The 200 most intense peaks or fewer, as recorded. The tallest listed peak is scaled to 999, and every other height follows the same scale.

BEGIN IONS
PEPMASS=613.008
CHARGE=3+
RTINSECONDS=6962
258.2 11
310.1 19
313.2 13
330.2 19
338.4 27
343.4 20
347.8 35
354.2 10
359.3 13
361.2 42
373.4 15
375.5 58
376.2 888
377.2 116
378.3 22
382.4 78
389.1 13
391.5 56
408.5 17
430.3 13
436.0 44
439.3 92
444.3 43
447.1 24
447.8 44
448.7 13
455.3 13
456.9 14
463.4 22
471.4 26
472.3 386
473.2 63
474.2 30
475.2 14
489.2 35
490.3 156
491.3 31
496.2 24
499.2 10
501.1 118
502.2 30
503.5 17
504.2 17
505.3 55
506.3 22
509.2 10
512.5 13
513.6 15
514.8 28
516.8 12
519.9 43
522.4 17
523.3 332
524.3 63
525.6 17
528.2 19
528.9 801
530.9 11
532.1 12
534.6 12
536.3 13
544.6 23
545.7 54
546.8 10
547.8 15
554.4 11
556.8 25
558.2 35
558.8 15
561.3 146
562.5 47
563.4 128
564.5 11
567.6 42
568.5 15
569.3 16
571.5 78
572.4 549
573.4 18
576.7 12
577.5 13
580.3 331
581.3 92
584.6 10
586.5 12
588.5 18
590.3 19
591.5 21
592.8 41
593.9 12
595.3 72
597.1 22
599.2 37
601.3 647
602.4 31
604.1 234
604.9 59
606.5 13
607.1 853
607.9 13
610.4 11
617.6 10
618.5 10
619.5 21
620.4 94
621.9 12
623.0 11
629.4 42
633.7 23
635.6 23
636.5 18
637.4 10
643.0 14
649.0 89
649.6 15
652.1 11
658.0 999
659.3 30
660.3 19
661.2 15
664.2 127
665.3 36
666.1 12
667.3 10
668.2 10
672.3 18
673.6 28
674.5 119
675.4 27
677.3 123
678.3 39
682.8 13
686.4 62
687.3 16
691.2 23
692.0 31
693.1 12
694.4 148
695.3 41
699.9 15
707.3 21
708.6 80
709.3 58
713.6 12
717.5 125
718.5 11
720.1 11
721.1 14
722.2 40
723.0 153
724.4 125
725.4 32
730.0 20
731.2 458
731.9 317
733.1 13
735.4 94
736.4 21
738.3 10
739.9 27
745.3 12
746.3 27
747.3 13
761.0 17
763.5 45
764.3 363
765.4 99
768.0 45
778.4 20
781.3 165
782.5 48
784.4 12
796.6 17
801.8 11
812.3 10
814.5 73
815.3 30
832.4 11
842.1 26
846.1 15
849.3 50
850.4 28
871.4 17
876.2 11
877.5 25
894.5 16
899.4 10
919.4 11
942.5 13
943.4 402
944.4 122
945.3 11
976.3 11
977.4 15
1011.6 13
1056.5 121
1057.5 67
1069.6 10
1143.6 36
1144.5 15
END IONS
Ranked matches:
- [TMT6plex]-LEVDQELSNGFK[TMT6plex], probability 99%
Mods: a TMT 6/10/11-plex tag on the N-terminus and a TMT 6/10/11-plex tag on K12 | Calculated mass: 1836.0035 Da | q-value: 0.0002 | From protein: Torsin-1A-interacting protein 1 (TOR1AIP1, Q5JTV8) | Position in protein: 459-470 | Species: Homo sapiens | Observed mass: 1836.002 Da
Fragment annotation: 658.0 is b10++, 376.2 is y1+, 607.1 is prec-H2O+++, 528.9 is b7++, 572.4 is b8++, 731.2 is b11++, 943.4 is b6+, 472.3 is b2+ or b6++, 764.3 is y5-NH3+, 523.3 is y2+, 580.3 is y3+, 781.3 is y5+, 694.4 is y4+, 563.4 is b8-H2O++ or y3-NH3+, 677.3 is y4-NH3+, 944.4 is b6+ isotope, 1056.5 is b7+, 674.5 is y10-H2O++, 377.2 is y1+ isotope, 765.4 is y5-NH3+ isotope, 620.4 is b9-H2O++, 581.3 is y3+ isotope, 649.0 is b10-H2O++, 814.5 is b5+, 1057.5 is b7+ isotope, 524.3 is y2+ isotope, 686.4 is b4+, 505.3 is y2-H2O+, 782.5 is y5+ isotope, 444.3 is a2+, 695.3 is y4+ isotope, 678.3 is y4-NH3+ isotope, 1143.6 is b8+, 815.3 is b5+ isotope, 687.3 is b4+ isotope, 1144.5 is b8+ isotope

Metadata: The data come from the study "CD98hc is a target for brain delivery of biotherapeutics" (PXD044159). Taxonomy: Homo sapiens. Brain capillaries lysed in DDM buffer, sonicated, reduced/alkylated, TCA-precipitated, LysC/trypsin digested, TMT 10-plex labelled, pooled, high-pH reversed-phase fractionated into 8 fractions; LC-MS2/MS3 on Orbitrap Fusion. Peptides were produced with trypsin as the protease. MS instrument: Orbitrap Fusion | fragmentation: CID. Fragment tolerance: 0.5 m/z.